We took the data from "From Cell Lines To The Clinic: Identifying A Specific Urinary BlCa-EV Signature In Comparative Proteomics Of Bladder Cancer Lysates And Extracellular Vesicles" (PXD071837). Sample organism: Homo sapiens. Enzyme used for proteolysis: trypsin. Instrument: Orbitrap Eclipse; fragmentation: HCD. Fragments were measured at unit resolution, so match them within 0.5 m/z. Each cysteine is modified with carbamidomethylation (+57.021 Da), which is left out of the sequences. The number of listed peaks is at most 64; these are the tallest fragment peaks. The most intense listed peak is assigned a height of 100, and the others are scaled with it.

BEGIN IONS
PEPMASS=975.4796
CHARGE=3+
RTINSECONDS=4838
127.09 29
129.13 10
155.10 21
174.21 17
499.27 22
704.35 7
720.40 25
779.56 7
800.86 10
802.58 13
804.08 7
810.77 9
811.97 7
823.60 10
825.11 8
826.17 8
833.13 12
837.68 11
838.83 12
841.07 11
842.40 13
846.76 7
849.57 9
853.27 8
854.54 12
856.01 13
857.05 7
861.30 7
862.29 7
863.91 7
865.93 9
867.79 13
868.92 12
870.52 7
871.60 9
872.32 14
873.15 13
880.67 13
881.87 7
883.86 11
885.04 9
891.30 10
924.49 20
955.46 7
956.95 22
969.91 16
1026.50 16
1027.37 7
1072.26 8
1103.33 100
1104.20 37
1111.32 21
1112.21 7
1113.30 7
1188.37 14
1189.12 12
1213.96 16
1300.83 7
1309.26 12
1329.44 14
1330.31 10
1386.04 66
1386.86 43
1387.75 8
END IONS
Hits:
1) GPP(ox)GPQGLPGLAGTAGEPGRDGNPGSDGLPGR | unlikely
Observed mass: 2923.417 Da
Fragment annotation: 1103.33 (y24++); 1386.04 (y30++); 127.09 (a2); 720.40 (b8); 499.27 (y5); 155.10 (b2); 1026.50 (y11); 1213.96 (b27++); 1188.37 (y26++); 1329.44 (y29++); 867.79 (y28+++); 1027.37 (y11 iso1); 1300.83 (y28++)